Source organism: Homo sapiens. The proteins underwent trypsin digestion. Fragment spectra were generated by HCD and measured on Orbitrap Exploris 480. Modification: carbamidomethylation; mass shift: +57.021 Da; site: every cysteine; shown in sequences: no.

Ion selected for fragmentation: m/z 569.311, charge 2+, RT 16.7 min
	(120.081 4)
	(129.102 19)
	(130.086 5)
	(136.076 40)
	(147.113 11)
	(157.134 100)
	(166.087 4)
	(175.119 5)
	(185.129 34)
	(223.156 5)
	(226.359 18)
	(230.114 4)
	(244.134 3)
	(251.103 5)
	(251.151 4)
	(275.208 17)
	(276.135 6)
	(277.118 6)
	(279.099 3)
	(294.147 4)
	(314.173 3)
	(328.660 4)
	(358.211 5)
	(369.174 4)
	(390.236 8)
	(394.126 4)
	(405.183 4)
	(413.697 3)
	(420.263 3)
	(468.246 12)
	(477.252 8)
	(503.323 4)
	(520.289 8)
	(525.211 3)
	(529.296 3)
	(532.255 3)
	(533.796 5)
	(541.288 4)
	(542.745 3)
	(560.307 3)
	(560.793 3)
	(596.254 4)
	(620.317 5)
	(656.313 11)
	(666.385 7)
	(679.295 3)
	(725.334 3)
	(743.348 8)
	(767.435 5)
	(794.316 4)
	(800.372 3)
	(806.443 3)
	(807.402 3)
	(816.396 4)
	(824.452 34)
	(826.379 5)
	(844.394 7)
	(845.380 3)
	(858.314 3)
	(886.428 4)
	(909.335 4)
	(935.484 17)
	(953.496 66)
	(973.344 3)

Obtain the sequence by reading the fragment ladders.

The precursor, m/z 569.311 with charge state 2+, has neutral mass 1136.607 Da.

y series | from C-terminus | start H2O + H+ (19.018):
y1 147.113: +128.095 = K
y2 275.208: +128.095 = K
y3 390.236: +115.028 = D
y4 503.323: +113.087 = L/I
y5 666.385: +163.062 = Y
y6 767.435: +101.050 = T
y7 824.452: +57.017 = G
y8 953.496: +129.044 = E
Delta mass, final y ion to intact peptide (MH+): 184.12 = a gap that could be A + L/I

b series, reading in from the N-terminus, initial value a proton (1.007):
b2 185.129: +184.122 = a gap that could be A + L/I
b3 314.173: +129.044 = E

Combined: {184.122}EGTYLDKK. These steps give only the mass of each gap. L is written for L/I.

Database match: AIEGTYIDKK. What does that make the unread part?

AI weighs 184.121, for the gap of 184.122.
The peptide's calculated mass is 1136.608 Da.

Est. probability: 99%
Annotation:
157.134	a2
953.496	y8
136.076	Y immonium
824.452	y7
185.129	b2
129.102	y1-H2O
935.484	y8-H2O
275.208	y2
468.246	y8-H2O++
147.113	y1
477.252	y8++
390.236	y3
666.385	y5
767.435	y6
533.796	y9++
130.086	y1-NH3
503.323	y4
314.173	b3
806.443	y7-H2O
560.307	p-H2O++
560.793	p-NH3++